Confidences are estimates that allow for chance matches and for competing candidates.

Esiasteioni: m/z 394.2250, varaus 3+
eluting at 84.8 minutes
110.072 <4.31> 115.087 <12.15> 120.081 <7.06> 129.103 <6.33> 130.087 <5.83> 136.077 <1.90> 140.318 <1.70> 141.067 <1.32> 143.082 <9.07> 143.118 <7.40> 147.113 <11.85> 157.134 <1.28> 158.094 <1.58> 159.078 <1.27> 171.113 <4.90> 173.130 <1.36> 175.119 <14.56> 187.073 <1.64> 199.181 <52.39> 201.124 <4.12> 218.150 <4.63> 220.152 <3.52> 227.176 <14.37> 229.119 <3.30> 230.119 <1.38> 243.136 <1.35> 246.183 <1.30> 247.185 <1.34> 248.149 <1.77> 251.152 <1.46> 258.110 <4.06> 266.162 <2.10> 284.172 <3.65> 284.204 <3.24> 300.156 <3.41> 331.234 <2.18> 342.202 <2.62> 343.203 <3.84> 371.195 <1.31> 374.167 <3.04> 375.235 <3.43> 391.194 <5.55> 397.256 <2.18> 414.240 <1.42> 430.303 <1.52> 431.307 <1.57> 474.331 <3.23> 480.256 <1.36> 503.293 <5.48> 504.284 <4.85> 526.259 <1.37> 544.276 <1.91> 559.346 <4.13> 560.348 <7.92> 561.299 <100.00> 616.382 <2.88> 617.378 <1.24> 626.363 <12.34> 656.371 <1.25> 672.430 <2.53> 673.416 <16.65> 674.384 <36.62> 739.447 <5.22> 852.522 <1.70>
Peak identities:
  110.072 imm(H)
  115.087 a2+
  129.103 y1-H2O+
  130.087 y1-NH3+
  143.082 b2+
  147.113 y1+
  266.162 y2-H2O+
  284.172 y2+
  397.256 y3+
  626.363 y5+
  739.447 y6+
Possible peptides:
  AAADLITQIHK (confidence 90%)
Mods: none
Theoretical neutral mass: 1179.6612 Da
Cleavages seen: 6 of 10
Cleavage: one end was not made by the enzyme

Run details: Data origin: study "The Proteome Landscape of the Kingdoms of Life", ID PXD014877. Conditions of this sample: organism: Gallus gallus; fraction: high-pH fraction 7. For digestion, trypsin was used. Spectra from Q Exactive, fragmentation method HCD.